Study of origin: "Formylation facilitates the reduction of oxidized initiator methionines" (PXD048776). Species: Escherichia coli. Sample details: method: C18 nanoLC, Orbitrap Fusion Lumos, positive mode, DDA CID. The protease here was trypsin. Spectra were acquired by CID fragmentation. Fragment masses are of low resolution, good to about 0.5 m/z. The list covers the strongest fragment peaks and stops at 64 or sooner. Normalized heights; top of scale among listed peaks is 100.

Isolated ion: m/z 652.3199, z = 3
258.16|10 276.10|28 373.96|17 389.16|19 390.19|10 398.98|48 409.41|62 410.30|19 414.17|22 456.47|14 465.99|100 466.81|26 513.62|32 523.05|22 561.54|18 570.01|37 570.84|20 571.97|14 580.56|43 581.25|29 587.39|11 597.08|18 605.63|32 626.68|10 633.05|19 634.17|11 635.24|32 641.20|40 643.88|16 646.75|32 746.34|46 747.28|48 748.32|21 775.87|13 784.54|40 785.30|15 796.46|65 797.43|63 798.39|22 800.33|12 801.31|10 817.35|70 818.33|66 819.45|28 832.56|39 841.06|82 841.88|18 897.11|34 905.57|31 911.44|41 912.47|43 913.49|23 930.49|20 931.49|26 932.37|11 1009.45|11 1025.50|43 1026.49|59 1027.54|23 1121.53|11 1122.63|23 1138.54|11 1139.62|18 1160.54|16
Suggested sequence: M[Oxidation]ELENIALNDPYFIEK
Confidence: confident, 99%
PTMs: oxidation on M1 | Calculated mass: 1953.9394 Da | Cleavages seen: 7 of 15 | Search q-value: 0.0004 | From protein: Citrate synthase (gltA, P0ABH7) | Position in protein: 341-356 | Species: Escherichia coli | Neutral mass: 1953.938 Da | Peptide ends: one end was not made by the enzyme
Fragment annotation:
258.16|10(y2-H2O) 276.10|28(y2) 373.96|17(none) 389.16|19(y3) 390.19|10(none) 398.98|48(none) 409.41|62(none) 410.30|19(none) 414.17|22(none) 456.47|14(y7^2) 465.99|100(b8^2) 466.81|26(none) 513.62|32(y8^2 or b9-H2O^2) 523.05|22(b9^2) 561.54|18(none) 570.01|37(y9^2) 570.84|20(none) 571.97|14(none) 580.56|43(b10^2) 581.25|29(none) 587.39|11(none) 597.08|18(none) 605.63|32(y10^2) 626.68|10(none) 633.05|19(none) 634.17|11(none) 635.24|32(none) 641.20|40(none) 643.88|16(none) 646.75|32(none) 746.34|46(b6) 747.28|48(none) 748.32|21(none) 775.87|13(none) 784.54|40(none) 785.30|15(none) 796.46|65(y6) 797.43|63(none) 798.39|22(none) 800.33|12(b7-NH3) 801.31|10(none) 817.35|70(b7) 818.33|66(none) 819.45|28(none) 832.56|39(none) 841.06|82(none) 841.88|18(none) 897.11|34(none) 905.57|31(none) 911.44|41(y7) 912.47|43(none) 913.49|23(none) 930.49|20(b8) 931.49|26(none) 932.37|11(none) 1009.45|11(none) 1025.50|43(y8) 1026.49|59(none) 1027.54|23(none) 1121.53|11(y9-NH3) 1122.63|23(none) 1138.54|11(y9) 1139.62|18(none) 1160.54|16(none)